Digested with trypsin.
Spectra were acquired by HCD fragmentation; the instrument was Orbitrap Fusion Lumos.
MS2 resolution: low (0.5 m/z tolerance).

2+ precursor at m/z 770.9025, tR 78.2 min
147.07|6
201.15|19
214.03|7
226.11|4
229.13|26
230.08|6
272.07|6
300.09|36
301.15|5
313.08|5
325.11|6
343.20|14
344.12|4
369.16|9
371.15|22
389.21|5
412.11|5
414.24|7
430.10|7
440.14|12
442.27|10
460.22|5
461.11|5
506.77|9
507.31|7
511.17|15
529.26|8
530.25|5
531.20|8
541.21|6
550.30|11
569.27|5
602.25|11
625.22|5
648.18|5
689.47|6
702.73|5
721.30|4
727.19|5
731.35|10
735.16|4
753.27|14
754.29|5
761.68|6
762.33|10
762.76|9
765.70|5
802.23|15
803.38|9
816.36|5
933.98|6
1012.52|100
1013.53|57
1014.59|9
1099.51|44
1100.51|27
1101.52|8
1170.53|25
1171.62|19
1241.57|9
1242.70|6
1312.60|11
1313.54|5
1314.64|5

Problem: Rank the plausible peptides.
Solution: VEAAASPIAEAAANQK, firm, 99%

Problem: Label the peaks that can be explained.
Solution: 1012.52: y10 | 1013.53: y10 isotope | 1099.51: y11 | 300.09: b3 | 1100.51: y11 isotope | 229.13: b2 | 1170.53: y12 | 371.15: b4 | 201.15: a2 | 1171.62: y12 isotope | 511.17: b6-H2O | 802.23: y8 | 343.20: a4 | 1312.60: y14 | 550.30: y11++ | 602.25: y6 | 731.35: y7 | 442.27: b5 | 1241.57: y13 | 803.38: y8 isotope | 506.77: y10++ | 531.20: y5 | 529.26: b6 | 414.24: a5 | 1242.70: y13 isotope | 272.07: a3 | 147.07: y1 | 460.22: y4 | 1313.54: y14 isotope | 389.21: y3

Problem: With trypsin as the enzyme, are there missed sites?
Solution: Zero missed sites.